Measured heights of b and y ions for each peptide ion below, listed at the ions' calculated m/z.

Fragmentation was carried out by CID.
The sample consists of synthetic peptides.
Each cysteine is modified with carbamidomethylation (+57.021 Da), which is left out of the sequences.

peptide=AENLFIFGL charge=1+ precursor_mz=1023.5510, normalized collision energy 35
315.1299	10	b3
336.1918	30	y3
428.2140	50	b4
449.2758	30	y4
575.2824	290	b5
596.3442	60	y5
688.3665	430	b6
709.4283	30	y6
823.4713	30	y7
835.4349	460	b7
892.4564	999	b8
952.5139	10	y8

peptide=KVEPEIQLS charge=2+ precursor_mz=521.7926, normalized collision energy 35
219.1339	70	y2
347.1925	90	y3
348.7000	20	b6++
357.2133	240	b3
412.7292	70	b7++
460.2766	40	y4
469.2713	999	b8++
583.3086	30	b5
686.3719	300	y6
696.3926	180	b6
815.4146	10	y7
824.4512	330	b7
937.5353	60	b8

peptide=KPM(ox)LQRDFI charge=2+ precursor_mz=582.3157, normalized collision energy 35
226.1550	30	b2
279.1703	10	y2
385.7207	20	b6++
394.1973	20	y3
443.2342	140	b7++
486.2745	110	b4
516.7684	100	b8++
518.2682	240	y8++
550.2984	999	y4
678.3569	30	y5
791.4410	60	y6
938.4764	40	y7
1035.5292	70	y8

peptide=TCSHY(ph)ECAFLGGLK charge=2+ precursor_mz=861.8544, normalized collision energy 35
262.0856	20	b2
317.2183	50	y3
349.1176	40	b3
374.2398	260	y4
433.2336	40	y8++
486.1765	140	b4
487.3239	230	y5
509.6434	20	b7++
545.1619	40	b8++
618.6961	90	b9++
619.2698	70	y10++
634.3923	250	y6
675.2382	80	b10++
687.7993	460	y11++
703.7489	100	b11++
705.4294	270	y7
729.2062	190	b5
731.3152	999	y12++
732.2596	150	b12++
788.8016	210	b13++
811.3306	230	y13++
865.4600	30	y8
994.5026	280	y9
1018.2794	60	b7
1089.3165	120	b8
1236.3850	300	b9
1237.5323	450	y10
1349.4690	210	b10
1374.5912	80	y11
1406.4905	70	b11
1461.6232	70	y12
1463.5120	130	b12
1576.5961	80	b13

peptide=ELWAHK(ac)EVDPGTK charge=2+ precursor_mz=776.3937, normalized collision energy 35
305.1819	20	y3
402.2347	789	y4
429.2133	10	b3
500.2504	10	b4
517.2617	30	y5
526.7722	20	y9++
562.2908	20	y10++
616.3301	20	y6
637.3093	30	b5
655.3304	50	y11++
711.8724	40	y12++
745.3727	50	y7
807.4148	40	b6
915.4782	50	y8
936.4574	30	b7
1035.5258	60	b8
1052.5371	70	y9
1123.5742	40	y10
1150.5527	999	b9

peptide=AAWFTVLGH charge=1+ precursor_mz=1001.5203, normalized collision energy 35
326.1823	285	y3
329.1608	41	b3
425.2507	265	y4
476.2292	102	b4
526.2984	306	y5
577.2769	285	b5
673.3668	652	y6
676.3453	612	b6
789.4294	918	b7
846.4509	999	b8
859.4461	856	y7
930.4832	184	y8

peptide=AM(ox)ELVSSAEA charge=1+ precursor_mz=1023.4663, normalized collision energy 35
348.1224	50	b3
461.2065	90	b4
464.1987	30	y5
560.2748	340	b5
563.2672	90	y6
647.3069	190	b6
676.3512	50	y7
734.3389	170	b7
805.3938	709	y8
934.4186	999	b9

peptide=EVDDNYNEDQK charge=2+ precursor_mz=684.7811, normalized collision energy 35
229.1183	50	b2
275.1714	160	y2
344.1452	20	b3
390.1983	440	y3
455.6987	10	y7++
459.1722	50	b4
513.2122	60	y8++
519.2409	410	y4
570.7256	350	y9++
573.2151	60	b5
620.2598	30	y10++
633.2839	999	y5
736.2784	100	b6
796.3472	519	y6
850.3214	30	b7
910.3901	340	y7
979.3640	80	b8
1025.4170	200	y8
1094.3909	180	b9
1140.4440	549	y9
1222.4495	40	b10

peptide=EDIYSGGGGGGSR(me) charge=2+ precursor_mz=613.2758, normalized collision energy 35
189.1346	10	y1
245.0768	100	b2
276.1666	20	y2
333.1881	50	y3
358.1609	200	b3
390.2096	90	y4
434.6990	180	y10++
447.2310	150	y5
491.2411	150	y11++
504.2525	260	y6
521.2242	130	b4
561.2739	270	y7
618.2954	140	y8
665.2777	50	b6
705.3275	999	y9
722.2991	50	b7
779.3206	40	b8
836.3421	40	b9
868.3907	529	y10
893.3635	30	b10
950.3850	10	b11
981.4749	40	y11
1037.4170	30	b12

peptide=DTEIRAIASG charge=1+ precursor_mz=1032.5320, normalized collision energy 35
615.3097	50	b5
686.3468	20	b6
687.4148	609	y7
799.4308	20	b7
816.4574	10	y8
870.4680	20	b8
917.5051	999	y9
957.5000	30	b9